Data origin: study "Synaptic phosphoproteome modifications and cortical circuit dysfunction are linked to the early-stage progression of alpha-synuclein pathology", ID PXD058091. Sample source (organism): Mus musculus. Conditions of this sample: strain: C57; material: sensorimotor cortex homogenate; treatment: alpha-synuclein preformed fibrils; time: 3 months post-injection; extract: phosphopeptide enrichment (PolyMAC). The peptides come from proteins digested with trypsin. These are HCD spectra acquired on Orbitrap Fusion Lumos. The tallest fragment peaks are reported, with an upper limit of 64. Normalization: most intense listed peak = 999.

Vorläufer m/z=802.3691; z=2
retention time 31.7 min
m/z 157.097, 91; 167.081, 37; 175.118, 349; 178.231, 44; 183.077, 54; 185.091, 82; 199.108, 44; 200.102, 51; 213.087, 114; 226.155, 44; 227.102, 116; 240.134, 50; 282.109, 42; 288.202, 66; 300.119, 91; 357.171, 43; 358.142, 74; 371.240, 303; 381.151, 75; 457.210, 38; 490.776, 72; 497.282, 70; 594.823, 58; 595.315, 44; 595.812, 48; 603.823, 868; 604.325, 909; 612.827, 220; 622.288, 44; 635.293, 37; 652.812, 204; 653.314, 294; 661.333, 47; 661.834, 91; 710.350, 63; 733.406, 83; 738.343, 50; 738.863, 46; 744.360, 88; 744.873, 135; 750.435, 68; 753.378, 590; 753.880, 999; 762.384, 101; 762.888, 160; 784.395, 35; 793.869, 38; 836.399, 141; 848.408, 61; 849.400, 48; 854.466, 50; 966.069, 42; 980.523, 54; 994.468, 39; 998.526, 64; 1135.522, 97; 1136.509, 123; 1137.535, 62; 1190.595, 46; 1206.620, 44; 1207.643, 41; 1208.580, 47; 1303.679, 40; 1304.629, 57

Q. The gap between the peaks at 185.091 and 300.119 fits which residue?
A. gap=115.028; residue=aspartate (D); residue mass=115.027

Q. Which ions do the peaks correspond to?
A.
y1	175.118
y3	371.240
y7	848.408
y11	1304.629
y11(2+)	652.812
b2	185.091
b3	300.119
y5-H3PO4	497.282
y7-H3PO4	750.435
y9-H3PO4(2+)	490.776
y11-H3PO4	1206.620
y11-H3PO4(2+)	603.823
y12-H3PO4(2+)	661.333
b2-H2O	167.081
b3-H2O	282.109
b11-H3PO4	1135.522
a2	157.097
p-H3PO4(2+)	753.378
p-NH3(2+)	793.869
internal PEM	358.142
internal PEMV	457.210
y11-H3PO4(2+)+i	604.325
y11(2+)+i	653.314
p-H3PO4(2+)+i	753.880

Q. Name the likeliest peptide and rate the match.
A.
* SPDPEMVPRGS(+79.97)PVR	99%